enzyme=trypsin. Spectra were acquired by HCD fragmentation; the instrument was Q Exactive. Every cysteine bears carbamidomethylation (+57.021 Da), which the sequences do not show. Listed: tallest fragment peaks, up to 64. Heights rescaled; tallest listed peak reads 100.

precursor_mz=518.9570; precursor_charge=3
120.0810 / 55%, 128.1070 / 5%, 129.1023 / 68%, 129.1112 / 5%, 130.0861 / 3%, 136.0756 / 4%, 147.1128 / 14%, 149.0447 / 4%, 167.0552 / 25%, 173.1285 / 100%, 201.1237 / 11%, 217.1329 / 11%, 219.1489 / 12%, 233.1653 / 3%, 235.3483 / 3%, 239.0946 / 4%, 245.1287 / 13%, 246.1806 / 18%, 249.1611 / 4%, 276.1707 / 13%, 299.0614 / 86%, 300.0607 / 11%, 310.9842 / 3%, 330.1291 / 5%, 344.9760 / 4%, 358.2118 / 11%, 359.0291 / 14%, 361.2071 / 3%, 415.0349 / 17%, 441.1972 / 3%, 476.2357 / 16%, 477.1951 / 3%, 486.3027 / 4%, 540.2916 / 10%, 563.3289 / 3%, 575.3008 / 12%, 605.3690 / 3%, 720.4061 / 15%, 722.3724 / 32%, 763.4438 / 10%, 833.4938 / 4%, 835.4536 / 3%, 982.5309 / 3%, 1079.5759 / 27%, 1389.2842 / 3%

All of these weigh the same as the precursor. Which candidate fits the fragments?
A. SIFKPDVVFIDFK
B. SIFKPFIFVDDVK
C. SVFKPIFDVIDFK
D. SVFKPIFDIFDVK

B fits best. The matched b and y ions number 5 for A, 13 for B, 1 for C and 3 for D.

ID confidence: confident, 99%
Peak identities:
imm. F	120.08
y1-18	129.10
y1-17	130.09
y1	147.11
a2	173.13
b2	201.12
int(PF-28)	217.13
int(PF)	245.13
y2	246.18
int(FK)	276.17
int(VDD)	330.13
int(PFI)	358.21
y3	361.21
y4	476.24
int(FVDD)	477.20
y9^2+	540.29
y5	575.30
b6	720.41
y6	722.37
b7	833.49
y7	835.45
y8	982.53
y9	1079.58